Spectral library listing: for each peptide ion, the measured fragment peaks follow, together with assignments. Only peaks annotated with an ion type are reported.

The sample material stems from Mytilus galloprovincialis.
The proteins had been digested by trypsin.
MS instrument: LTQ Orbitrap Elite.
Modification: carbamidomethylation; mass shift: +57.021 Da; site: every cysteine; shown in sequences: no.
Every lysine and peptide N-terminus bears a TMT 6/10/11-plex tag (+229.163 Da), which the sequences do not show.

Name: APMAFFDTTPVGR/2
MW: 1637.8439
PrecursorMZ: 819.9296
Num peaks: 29
120.0806 20 imm(F)
158.0924 4 y1-NH3
175.1188 20 y1
215.1134 4 y2-NH3
230.1700 100 whole tag
232.1400 6 y2
254.1499 4 PVG internal
273.2123 42 a1
300.1374 21 PMA internal
301.2068 33 b1
398.2592 3 b2
410.1703 3 FFD internal
411.2351 18 y4-NH3
428.2609 16 y4
447.2061 6 PMAF internal
501.3062 6 a3
529.3015 16 b3
572.3447 4 a4
600.3372 24 b4
630.3566 33 y6
709.3009 6 PMAFFD internal
745.3848 7 y7
747.4053 14 b5
892.4524 7 y8
1009.5035 6 b7
1039.5186 6 y9
1110.5521 11 b8
1321.6240 3 y12-NH3
1338.6511 28 y12
Confidence: 99%